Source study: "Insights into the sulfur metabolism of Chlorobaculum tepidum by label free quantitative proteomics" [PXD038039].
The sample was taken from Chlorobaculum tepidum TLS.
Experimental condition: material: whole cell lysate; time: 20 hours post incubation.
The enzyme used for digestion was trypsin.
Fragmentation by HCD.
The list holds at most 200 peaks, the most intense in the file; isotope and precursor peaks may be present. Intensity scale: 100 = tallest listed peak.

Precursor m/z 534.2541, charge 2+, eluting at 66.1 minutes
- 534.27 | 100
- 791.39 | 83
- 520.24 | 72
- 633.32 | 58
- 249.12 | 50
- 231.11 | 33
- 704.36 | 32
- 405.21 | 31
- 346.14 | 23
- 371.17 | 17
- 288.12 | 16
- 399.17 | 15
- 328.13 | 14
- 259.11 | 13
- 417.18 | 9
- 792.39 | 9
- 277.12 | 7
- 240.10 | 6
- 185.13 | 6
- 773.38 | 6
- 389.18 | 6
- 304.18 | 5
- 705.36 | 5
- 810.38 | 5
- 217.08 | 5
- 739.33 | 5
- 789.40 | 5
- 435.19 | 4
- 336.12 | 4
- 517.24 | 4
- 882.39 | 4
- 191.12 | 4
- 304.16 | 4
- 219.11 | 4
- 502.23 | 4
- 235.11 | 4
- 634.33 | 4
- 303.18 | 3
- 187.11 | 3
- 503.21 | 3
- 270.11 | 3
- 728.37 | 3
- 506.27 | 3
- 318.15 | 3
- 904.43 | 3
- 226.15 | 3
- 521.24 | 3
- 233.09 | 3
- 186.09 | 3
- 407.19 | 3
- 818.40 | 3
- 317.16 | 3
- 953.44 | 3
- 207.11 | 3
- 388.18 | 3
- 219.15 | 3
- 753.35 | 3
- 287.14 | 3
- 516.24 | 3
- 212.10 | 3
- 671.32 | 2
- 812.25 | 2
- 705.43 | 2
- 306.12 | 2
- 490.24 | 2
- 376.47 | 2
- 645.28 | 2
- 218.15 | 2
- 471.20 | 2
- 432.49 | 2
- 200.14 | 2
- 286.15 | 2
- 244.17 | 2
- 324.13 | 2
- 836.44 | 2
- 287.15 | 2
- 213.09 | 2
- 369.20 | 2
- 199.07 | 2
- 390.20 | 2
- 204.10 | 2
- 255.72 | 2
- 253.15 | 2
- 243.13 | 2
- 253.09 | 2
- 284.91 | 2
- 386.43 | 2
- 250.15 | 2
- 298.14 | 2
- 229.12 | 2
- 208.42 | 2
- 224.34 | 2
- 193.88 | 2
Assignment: EFSAIDTER
Probability correct: 99%
Lower-ranked matches: none
Mods: none | Chemical formula: C45H70N12O18 | Precursor error: +0.5 ppm | Cleavages seen: 6 of 8 | Protein match: Chromosome partition protein Smc (smc, Q8KBS6) | Species: Chlorobaculum tepidum | Precursor neutral mass: 1066.494 Da | Order not fixed by the main ion series: E1-F2, E8-R9
Fragment ions:
internal AI 185.13
internal DT-18 199.07
internal FS-28 207.11
internal DT 217.08
internal ID 229.12
internal FS 235.11
a2 249.12
b2-18 259.11
b2 277.12
y2-18 286.15
y2-17 287.14
y2 304.16
y5(2+) 317.16
b3-18 346.14
y3-17 388.18
y3 405.21
a4 407.19
b4-18 417.18
b4 435.19
y4-18 502.23
y4-17 503.21
y4 520.24
y4 13C 521.24
y5 633.32
y5 13C 634.33
y6 704.36
y6 13C 705.36
y7-18 773.38
y7 791.39
y7 13C 792.39